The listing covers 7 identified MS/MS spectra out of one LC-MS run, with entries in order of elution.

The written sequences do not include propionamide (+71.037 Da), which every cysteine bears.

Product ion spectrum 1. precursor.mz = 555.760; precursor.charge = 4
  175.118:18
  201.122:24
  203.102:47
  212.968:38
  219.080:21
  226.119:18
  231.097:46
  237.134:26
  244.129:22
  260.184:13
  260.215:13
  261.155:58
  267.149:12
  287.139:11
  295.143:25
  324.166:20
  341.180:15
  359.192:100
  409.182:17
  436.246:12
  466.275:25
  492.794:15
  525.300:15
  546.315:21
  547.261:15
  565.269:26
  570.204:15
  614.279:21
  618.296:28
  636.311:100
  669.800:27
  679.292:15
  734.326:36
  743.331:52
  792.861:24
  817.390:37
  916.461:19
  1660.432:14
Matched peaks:
359.192,y_3 +PDK
817.390,y_7
916.461,y_8 +V
614.279,y_10²⁺ +CH
743.331,y_12²⁺ +EE
792.861,y_13²⁺ +V
237.134,b_2 +VH
324.166,b_3 +S
565.269,b_6 +PSG
636.311,b_7 +A
244.129,y_2-H2O
341.180,y_3-H2O
669.800,y_11-H2O²⁺
734.326,y_12-H2O²⁺
547.261,b_6-H2O
618.296,b_7-H2O
409.182,int. HSPS
Ranking:
1) VHSPSGAVEECHVSELEPDK (90%)
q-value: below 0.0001

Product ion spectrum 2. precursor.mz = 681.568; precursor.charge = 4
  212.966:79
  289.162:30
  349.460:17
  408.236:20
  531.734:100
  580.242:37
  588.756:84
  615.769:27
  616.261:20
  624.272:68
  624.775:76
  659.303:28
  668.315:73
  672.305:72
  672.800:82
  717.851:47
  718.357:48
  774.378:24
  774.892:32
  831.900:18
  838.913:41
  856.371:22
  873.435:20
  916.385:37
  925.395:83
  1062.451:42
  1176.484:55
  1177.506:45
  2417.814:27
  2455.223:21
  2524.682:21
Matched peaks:
668.315,y_12²⁺
717.851,y_13²⁺ +V
838.913,y_15²⁺ +EL
659.303,b_6
916.385,b_8 +QE
1176.484,b_10 +ME
718.357,y_13²⁺+i
Ranking:
1) KGEDQTQEMELVETRPSGDGNFQK (90%)
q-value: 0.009

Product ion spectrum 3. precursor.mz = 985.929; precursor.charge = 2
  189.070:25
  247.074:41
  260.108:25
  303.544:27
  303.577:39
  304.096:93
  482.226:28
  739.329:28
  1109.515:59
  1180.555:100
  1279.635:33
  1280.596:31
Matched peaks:
482.226,y_4
739.329,y_6 +QE
1109.515,y_9 +EQL
1180.555,y_10 +A
247.074,b_2 +DM
304.096,b_3 +G
189.070,int. MG
260.108,int. MQ
Ranking:
1) DMGMQEVAEQLQETM[Oxidation]SK (90%)
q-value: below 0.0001

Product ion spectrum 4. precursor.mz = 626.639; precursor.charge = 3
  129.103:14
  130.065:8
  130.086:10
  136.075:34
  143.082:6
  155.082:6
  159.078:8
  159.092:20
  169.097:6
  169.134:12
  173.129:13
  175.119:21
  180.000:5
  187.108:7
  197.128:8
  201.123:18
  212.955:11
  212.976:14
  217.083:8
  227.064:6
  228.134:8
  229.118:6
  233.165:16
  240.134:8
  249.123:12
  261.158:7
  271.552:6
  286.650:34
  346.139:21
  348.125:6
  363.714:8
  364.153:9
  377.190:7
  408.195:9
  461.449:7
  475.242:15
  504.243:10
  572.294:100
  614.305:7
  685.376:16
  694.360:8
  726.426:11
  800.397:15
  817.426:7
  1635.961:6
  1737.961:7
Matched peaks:
175.119,y_1 +R
475.242,y_3 +WN
572.294,y_4 +P
286.650,y_4²⁺
685.376,y_5 +L
800.397,y_6 +D
261.158,b_2 +FL
504.243,b_4 +QD
233.165,a_2
173.129,int. LS-CO
201.123,int. LS
217.083,int. TD
229.118,int. DL
159.092,imm(W)
Ranking:
1) FLQDLSSTDADLPWNR (90%)
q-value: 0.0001

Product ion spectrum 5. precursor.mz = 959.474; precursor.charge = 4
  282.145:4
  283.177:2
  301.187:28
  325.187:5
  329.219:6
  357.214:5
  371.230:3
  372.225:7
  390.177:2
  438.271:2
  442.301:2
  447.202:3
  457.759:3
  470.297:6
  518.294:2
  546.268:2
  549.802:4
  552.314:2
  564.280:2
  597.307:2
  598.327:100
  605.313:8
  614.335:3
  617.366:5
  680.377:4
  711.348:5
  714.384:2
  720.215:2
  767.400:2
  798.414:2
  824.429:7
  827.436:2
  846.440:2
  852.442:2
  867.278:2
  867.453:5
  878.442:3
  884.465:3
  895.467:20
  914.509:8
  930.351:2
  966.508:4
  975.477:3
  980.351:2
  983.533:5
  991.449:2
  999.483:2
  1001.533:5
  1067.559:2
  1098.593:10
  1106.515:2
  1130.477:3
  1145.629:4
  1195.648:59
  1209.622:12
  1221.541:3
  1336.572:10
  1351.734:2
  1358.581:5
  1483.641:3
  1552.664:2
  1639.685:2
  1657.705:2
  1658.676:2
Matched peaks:
301.187,y_3 +PGK
372.225,y_4 +A
914.509,y_9
457.759,y_9²⁺
1001.533,y_10 +S
1098.593,y_11 +P
549.802,y_11²⁺
1195.648,y_12 +P
598.327,y_12²⁺
1351.734,y_14 +GV
357.214,b_4
470.297,b_5 +L
617.366,b_6 +F
846.440,b_8 +ND
975.477,b_9 +E
1106.515,b_10 +M
1221.541,b_11 +D
1336.572,b_12 +D
1483.641,b_13 +F
1657.705,b_15 +SS
283.177,y_3-H2O
983.533,y_10-H2O
714.384,b_7-NH3
1552.664,b_14-H2O
1639.685,b_15-H2O
329.219,a_4
442.301,a_5
282.145,int. PPS
325.187,int. PNI
371.230,int. SGIL
390.177,int. NQF
438.271,int. PNII
552.314,int. PNIIN
564.280,int. PPSPAN
680.377,int. PNIINQ
Ranking:
1) VSGILFNDEMDDFSSPNIINQFGVPPSPANFIAPGK (90%)
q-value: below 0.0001

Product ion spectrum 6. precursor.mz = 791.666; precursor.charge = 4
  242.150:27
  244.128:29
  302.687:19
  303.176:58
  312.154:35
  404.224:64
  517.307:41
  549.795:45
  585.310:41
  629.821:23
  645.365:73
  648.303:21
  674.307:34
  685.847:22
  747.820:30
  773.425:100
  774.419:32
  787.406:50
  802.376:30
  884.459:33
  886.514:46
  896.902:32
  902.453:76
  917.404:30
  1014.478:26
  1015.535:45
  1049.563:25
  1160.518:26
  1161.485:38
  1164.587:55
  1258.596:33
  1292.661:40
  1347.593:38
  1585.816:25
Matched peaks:
303.176,y_3 +GAR
404.224,y_4 +T
517.307,y_5 +L
645.365,y_6 +Q
773.425,y_7 +Q
886.514,y_8 +L
1049.563,y_9 +Y
1164.587,y_10 +D
1292.661,y_11 +Q
902.453,b_8
1015.535,b_9 +I
884.459,b_8-H2O
787.406,p-NH3⁴⁺
242.150,int. IQ
244.128,int. TAA
Ranking:
1) QGLLEFVDITAAGNISEIQDYLQQLTGAR (90%)
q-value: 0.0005

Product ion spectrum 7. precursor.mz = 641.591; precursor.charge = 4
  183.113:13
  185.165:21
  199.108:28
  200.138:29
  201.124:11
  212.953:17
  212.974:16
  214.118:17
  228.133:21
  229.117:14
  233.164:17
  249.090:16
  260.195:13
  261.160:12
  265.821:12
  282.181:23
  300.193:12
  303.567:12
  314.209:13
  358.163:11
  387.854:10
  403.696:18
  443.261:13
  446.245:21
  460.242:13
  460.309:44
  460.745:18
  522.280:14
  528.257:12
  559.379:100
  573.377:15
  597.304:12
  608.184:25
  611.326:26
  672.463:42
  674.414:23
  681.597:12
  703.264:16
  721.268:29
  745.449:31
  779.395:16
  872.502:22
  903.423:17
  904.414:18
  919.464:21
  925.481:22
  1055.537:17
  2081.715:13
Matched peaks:
260.195,y_2 +LK
460.309,y_4 +SL
559.379,y_5 +V
672.463,y_6 +L
872.502,y_15²⁺
249.090,b_2 +M[Oxidation]T
608.184,b_5 +DDE
721.268,b_6 +L
703.264,b_6-H2O
282.181,int. LVS-H2O
300.193,int. LVS
528.257,int. YNIH
Ranking:
1) M[Oxidation]TDDELVYNIHLAVNFLVSLLK (90%)
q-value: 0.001

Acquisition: The sample derives from Bos taurus. The study asks why Holstein dairy cows with high milk urea concentrations have lower renal clearance of urea, uric acid and creatinine. It compares renal clearance and the kidney cortex and medulla proteome of 9 high-milk-urea cows with 9 low-milk-urea cows kept on the same diet. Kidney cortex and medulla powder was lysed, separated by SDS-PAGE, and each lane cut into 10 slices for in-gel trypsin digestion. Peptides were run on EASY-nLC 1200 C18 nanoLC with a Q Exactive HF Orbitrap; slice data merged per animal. The sample: strain: German Holstein; material: kidney cortex and medulla; medium: total mixed ration, 15% crude protein. Cleavage enzyme: trypsin. MS/MS acquired on Q Exactive HF.